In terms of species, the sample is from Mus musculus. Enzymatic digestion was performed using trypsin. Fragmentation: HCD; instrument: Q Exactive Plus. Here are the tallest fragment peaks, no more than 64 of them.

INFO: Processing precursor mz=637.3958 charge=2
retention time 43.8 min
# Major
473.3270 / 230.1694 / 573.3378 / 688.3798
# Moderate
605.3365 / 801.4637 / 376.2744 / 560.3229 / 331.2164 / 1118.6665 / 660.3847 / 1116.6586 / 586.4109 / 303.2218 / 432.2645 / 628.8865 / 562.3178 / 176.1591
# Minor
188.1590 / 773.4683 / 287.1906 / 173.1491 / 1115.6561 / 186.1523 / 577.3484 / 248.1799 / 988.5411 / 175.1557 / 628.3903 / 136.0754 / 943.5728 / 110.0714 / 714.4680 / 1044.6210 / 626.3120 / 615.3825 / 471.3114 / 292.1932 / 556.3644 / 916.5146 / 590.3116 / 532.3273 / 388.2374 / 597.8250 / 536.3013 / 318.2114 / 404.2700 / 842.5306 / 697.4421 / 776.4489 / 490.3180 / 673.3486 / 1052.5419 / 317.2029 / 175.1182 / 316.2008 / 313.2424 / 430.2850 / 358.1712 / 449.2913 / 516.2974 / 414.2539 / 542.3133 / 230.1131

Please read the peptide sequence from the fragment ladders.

From precursor m/z 637.3958 and charge 2+, the neutral mass comes to 1272.777 Da.

y ions, from the C-terminus, starting at water plus a proton (19.018):
y1 376.2744: +357.2566 = K(+229.16)
y2 473.3270: +97.0526 = P
y3 586.4109: +113.0839 = L/I
y4 714.4680: +128.0571 = Q
y5 842.5306: +128.0626 = Q
y6 943.5728: +101.0422 = T
How far from the last y ion to MH+? 330.21 = T with the terminal +229.16

b series, N-terminal end first, starting from the mass of a proton (1.007):
b1 331.2164: +330.2091 = T with the terminal +229.16
b2 432.2645: +101.0481 = T
b3 560.3229: +128.0584 = Q
b4 688.3798: +128.0569 = Q
b5 801.4637: +113.0839 = L/I
From: last b ion; to: whole peptide (MH+ - H2O); difference: 454.31 = maybe K(+229.16) + P; order not shown

Calculated mass 1272.781 Da; matched peptide [TMT6plex]-TTQQLPK[TMT6plex]. Telling L from I takes more than these masses.

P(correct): 99%
Labelled peaks:
230.1131,internal TQ
230.1694,intact tag
303.2218,a1
331.2164,b1
358.1712,internal TQQ
376.2744,y1
404.2700,a2
414.2539,b2-H2O
432.2645,b2
473.3270,y2
532.3273,a3
542.3133,b3-H2O
560.3229,b3
586.4109,y3
628.3903,precursor-H2O++
628.8865,precursor-NH3++
660.3847,a4
688.3798,b4
697.4421,y4-NH3
714.4680,y4
773.4683,a5
801.4637,b5
842.5306,y5
943.5728,y6